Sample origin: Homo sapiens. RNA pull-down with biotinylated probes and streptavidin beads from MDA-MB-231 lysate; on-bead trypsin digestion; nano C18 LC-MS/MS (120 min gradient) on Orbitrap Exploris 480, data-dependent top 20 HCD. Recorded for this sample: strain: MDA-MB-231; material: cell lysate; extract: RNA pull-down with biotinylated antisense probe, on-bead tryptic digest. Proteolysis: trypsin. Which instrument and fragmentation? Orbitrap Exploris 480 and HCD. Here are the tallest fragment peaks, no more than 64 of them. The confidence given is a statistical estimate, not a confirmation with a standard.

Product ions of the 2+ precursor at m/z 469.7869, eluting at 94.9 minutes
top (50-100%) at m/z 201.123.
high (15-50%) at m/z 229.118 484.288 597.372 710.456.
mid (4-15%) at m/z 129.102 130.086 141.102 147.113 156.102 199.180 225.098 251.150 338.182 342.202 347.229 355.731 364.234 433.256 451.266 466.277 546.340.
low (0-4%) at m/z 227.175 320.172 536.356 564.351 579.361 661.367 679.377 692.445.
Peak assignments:
y1 147.113
y3 347.229
y4 484.288
y5 597.372
y6 710.456
y6²⁺ 355.731
b2 229.118
b3 342.202
b6 679.377
y1-H2O 129.102
y1-NH3 130.086
y4-H2O 466.277
y5-H2O 579.361
y6-H2O 692.445
b6-H2O 661.367
a2 201.123
int II-CO 199.180
int HS 225.098
int II 227.175
int IH 251.150
int IHS-H2O 320.172
int IHS 338.182
int IIH 364.234
int IIHS 451.266
Leading candidate: DIIIHSLK
Conf.: 99%
Mods: none | Molecular formula: C43H75N11O12 | Intensity explained: 93% | Cleavages seen: 6 of 7 | Source protein: X-ray repair cross-complementing protein 5 (XRCC5, P13010) | Location: 148-155 | Taxon: Homo sapiens | Observed mass: 937.559 Da | Peptide ends: one end was not made by the enzyme